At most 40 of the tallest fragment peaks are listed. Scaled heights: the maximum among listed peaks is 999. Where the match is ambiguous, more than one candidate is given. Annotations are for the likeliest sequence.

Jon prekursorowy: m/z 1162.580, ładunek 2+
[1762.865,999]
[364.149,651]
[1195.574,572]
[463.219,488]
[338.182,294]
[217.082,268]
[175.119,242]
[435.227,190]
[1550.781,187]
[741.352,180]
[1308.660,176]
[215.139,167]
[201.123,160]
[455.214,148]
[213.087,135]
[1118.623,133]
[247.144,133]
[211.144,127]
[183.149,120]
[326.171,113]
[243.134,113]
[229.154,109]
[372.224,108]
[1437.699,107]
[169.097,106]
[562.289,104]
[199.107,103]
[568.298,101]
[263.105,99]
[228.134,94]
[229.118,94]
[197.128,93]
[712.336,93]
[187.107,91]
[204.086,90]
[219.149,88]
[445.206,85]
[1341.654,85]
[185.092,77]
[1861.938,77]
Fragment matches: y1 +R (175.119) | y2 +Y (338.182) | y10 (1195.574) | y11 +L (1308.660) | y12 +E (1437.699) | y13 +L (1550.781) | y15 +PD (1762.865) | y16 +V (1861.938) | b2 +SE (217.082) | b3 +F (364.149) | b4 +V (463.219) | b5 +V (562.289) | b4-H2O (445.206) | a4 (435.227) | internal LP-CO (183.149) | internal PS (185.092) | internal VP (197.128) | internal DL-CO (201.123) | internal LP (211.144) | internal PD (213.087) | internal LT (215.139) | internal FV-CO (219.149) | internal DL (229.118) | internal LE (243.134) | internal FV (247.144) | internal PDL (326.171) | internal PDLE (455.214) | internal PDLEL (568.298)
What it could be:
1. SEFVVPDLELPSWLTTGN[Deamidated]YR - probable
Calculated mass: 2323.1372 Da
Intensity explained: 83%
Backbone bonds with an ion: 10 of 19
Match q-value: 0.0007
Protein match: Ganglioside GM2 activator (GM2A, P17900)
Location: 150-169
Species: Homo sapiens
Neutral mass: 2323.145 Da

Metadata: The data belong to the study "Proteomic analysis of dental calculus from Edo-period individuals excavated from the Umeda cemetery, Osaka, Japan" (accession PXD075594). The sample originates from Homo sapiens. Recorded for this sample: material: dental calculus (archaeological). Enzyme: trypsin. Acquisition details: instrument Q Exactive Plus, fragmentation HCD.